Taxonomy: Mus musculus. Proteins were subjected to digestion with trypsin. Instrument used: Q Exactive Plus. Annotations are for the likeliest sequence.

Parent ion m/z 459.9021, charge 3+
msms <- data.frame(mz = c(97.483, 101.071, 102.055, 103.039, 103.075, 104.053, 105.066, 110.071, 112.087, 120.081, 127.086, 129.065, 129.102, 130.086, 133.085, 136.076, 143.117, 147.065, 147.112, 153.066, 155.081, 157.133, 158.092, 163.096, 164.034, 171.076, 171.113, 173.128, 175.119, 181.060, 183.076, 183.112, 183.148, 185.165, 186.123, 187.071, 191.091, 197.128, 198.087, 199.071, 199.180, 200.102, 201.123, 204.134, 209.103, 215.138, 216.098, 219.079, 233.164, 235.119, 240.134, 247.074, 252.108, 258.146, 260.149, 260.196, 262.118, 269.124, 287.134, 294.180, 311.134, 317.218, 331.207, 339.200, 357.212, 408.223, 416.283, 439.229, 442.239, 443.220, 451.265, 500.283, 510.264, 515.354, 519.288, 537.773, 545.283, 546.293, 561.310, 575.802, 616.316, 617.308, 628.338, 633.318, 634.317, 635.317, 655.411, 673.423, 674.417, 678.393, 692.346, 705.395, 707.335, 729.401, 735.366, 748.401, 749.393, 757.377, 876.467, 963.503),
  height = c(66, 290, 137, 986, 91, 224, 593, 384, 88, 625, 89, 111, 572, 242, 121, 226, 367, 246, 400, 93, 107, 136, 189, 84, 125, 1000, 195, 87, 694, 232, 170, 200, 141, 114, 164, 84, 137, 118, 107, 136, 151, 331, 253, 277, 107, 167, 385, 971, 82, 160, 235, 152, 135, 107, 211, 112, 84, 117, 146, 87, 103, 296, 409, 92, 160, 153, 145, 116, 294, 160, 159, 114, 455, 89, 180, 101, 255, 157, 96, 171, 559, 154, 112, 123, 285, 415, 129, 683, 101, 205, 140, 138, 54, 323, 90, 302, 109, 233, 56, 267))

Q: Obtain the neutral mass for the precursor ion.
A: Subtract 1.00728 from the m/z and multiply the result by 3: 1376.684 Da.

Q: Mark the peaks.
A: 147.112 (y1 +K) | 294.180 (y2 +F) | 408.223 (y3 +N) | 545.283 (y4 +H) | 616.316 (y5 +A) | 729.401 (y6 +I) | 876.467 (y7 +F) | 963.503 (y8 +S) | 216.098 (b2 +SQ) | 287.134 (b3 +A) | 129.102 (y1-H2O) | 130.086 (y1-NH3) | 537.773 (y9-NH3²⁺) | 198.087 (b2-H2O) | 199.071 (b2-NH3) | 269.124 (b3-H2O) | 101.071 (imm(Q)) | 110.071 (imm(H)) | 120.081 (imm(F))

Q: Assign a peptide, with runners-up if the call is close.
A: SQAQSFIAHNFK
Posterior probability: 99%

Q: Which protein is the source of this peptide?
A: Kelch repeat and BTB (POZ) domain containing 7 (Kbtbd7, G5E8C2), residues 190 to 201; it is shared, with other genes numbering 1.

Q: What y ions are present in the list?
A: y1, y2, y3, y4, y5, y6, y7 and y8.

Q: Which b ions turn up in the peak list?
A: b2 and b3.

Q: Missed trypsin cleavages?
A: None were missed.